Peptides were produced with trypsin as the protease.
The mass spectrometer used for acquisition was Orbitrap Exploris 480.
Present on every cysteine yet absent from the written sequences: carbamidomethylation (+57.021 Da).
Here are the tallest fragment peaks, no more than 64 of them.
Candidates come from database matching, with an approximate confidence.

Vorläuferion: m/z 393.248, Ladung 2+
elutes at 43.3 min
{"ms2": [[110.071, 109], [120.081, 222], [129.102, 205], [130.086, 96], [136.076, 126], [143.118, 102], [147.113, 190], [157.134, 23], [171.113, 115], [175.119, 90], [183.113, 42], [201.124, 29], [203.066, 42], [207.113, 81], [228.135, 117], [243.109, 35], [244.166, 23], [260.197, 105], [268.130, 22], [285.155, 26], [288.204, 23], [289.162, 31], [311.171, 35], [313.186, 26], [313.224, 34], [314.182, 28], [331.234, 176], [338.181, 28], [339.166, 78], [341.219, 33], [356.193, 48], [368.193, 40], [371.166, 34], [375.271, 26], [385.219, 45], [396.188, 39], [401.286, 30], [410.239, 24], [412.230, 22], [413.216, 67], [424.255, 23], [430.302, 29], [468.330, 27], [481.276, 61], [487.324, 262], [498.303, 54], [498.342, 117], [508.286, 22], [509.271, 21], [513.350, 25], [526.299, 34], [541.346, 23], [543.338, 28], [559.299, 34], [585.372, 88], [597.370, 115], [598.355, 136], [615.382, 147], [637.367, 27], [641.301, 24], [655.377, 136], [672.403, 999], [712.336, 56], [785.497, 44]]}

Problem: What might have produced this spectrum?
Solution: LGQGVAIK (prob. 99%)

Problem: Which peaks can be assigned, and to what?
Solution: 129.102 -> y1-H2O | 130.086 -> y1-NH3 | 143.118 -> a2 | 147.113 -> y1 | 171.113 -> b2 | 228.135 -> int GVA | 243.109 -> int GQG | 244.166 -> y5++ | 260.197 -> y2 | 285.155 -> int QGV | 313.224 -> y3-H2O | 331.234 -> y3 | 338.181 -> b4-H2O | 339.166 -> b4-NH3 | 341.219 -> int GVAI | 356.193 -> b4 | 430.302 -> y4 | 487.324 -> y5 | 498.303 -> a6 | 508.286 -> b6-H2O | 509.271 -> b6-NH3 | 526.299 -> b6 | 598.355 -> y6-NH3 | 615.382 -> y6 | 655.377 -> y7-NH3 | 672.403 -> y7